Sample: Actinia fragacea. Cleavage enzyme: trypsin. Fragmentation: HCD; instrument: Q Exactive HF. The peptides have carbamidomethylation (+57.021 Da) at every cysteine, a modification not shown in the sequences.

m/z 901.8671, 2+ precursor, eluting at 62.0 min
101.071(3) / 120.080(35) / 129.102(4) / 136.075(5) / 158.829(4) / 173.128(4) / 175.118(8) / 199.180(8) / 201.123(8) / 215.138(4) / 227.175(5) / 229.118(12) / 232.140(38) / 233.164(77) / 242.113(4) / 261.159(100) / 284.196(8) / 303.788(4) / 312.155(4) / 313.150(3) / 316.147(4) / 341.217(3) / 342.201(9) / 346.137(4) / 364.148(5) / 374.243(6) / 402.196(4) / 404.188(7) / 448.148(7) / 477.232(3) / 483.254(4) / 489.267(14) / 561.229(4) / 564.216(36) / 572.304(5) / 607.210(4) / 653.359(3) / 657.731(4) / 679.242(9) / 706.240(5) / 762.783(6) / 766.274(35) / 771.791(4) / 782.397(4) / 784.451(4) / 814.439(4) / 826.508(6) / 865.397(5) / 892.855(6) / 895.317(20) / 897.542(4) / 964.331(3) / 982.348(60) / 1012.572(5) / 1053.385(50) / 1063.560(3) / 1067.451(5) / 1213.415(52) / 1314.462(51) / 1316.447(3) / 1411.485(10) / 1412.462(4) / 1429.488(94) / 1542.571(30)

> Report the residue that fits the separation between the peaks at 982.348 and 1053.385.
Peak-to-peak difference 71.037; matches alanine (A), residue mass 71.037.

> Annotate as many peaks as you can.
ion	m/z
y1 +R	175.118
y2 +G	232.140
y4 +GD	404.188
y5 +C	564.216
y6 +D	679.242
y7 +S	766.274
y8 +E	895.317
y9 +S	982.348
y10 +A	1053.385
y11 +C	1213.415
y11++	607.210
y12 +T	1314.462
y12++	657.731
y13 +D	1429.488
y14 +I	1542.571
y14++	771.791
b2 +FL	261.159
b3 +I	374.243
b4 +D	489.267
y9-H2O	964.331
y13-H2O	1411.485
y13-NH3	1412.462
y13-H2O++	706.240
y14-H2O++	762.783
b5-H2O	572.304
a2	233.164
precursor-H2O++	892.855
internal LI-CO	199.180
internal ID-CO	201.123
internal LI	227.175
internal ID	229.118
internal LID	342.201
internal DTCA	448.148
imm. F	120.080

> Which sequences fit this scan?
FLIDTCASESDCGDGR
Estimated confidence: 0.99

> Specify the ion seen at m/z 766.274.
m/z 766.274 is due to y7, that is, the last 7 residues (SDCGDGR), charge 1+.

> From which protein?
Uncharacterized protein LOC116303314 (LOC116303314, A0A6P8IP87, Actinia tenebrosa), residues 118 to 133.

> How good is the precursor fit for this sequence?
m/z (calc) = 901.8696; error = -2.8 ppm.